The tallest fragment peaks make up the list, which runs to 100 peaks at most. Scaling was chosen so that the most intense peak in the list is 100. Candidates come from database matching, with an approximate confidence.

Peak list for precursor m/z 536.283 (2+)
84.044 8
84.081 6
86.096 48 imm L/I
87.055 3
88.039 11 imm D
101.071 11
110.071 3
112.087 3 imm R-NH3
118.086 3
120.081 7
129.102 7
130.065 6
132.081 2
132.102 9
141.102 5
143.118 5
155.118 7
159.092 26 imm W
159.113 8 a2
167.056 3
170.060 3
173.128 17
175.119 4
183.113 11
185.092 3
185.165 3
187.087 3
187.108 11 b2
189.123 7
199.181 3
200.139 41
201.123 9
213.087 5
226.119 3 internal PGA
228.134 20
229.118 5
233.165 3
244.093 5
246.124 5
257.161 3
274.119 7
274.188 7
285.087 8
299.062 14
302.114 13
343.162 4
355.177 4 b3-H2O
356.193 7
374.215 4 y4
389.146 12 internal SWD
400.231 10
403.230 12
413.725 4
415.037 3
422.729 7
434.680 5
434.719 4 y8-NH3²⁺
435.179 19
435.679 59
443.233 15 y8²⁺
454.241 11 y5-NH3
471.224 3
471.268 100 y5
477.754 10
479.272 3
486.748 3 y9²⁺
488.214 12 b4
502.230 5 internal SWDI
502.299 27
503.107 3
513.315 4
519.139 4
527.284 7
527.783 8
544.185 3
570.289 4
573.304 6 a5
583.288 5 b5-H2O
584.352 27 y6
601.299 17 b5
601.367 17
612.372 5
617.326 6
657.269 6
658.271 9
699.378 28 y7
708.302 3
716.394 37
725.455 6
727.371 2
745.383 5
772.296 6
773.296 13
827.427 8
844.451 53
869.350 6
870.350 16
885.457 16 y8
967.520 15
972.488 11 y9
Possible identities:
1) VSWDIPGARA, 0.99
Elemental formula: C48H74N14O14; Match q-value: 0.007; Source protein: Alpha-galactosidase A (GLA, P06280); Precursor neutral mass: 1070.551 Da; Residues the ladder does not order: G7-A10
Probably co-isolated: NLQDVVERV (2+), giving 118.086 = y1 | 228.134 = b2 | 274.188 = y2 | 356.193 = b3 | 403.230 = y3 | 471.224 = b4 | 502.299 = y4 | 570.289 = b5 | 601.367 = y5 | 716.394 = y6 | 844.451 = y7

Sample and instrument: Species of origin: Homo sapiens. Recorded for this sample: run type: fraction series; strain: SK-N-MC expressing HLA-A*02:01; material: cells; health: Ewing sarcoma; treatment: interferon gamma; dose: 100 IU/mL; time: 24 h; extract: HLA class I peptides (bb7.2 immunoprecipitation); fraction: 10. No protease was added before measurement. The mass spectrometer used was Orbitrap Fusion, with HCD as the fragmentation method.